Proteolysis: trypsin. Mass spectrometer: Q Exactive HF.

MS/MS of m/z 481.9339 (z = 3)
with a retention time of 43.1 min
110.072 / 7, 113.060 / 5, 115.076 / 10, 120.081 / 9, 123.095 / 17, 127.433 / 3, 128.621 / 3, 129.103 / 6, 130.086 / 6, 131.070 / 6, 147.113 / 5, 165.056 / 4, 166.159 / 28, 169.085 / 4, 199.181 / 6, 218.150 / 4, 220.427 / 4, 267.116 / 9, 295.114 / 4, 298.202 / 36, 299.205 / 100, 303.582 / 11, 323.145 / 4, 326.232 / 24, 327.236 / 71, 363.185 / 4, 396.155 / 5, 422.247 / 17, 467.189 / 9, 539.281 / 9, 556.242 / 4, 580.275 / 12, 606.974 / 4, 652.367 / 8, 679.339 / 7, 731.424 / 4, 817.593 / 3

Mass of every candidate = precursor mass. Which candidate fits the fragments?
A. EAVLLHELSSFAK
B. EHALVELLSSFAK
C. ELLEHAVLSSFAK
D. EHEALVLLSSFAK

Pick D, EHEALVLLSSFAK.

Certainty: very high, 99%
Annotation: 110.072 [H immonium]; 120.081 [F immonium]; 129.103 [y(1)-H2O]; 130.086 [y(1)-NH3]; 147.113 [y(1)]; 218.150 [y(2)]; 396.155 [b(3)]; 467.189 [b(4)]; 539.281 [y(5)]; 580.275 [b(5)]; 652.367 [y(6)]; 679.339 [b(6)]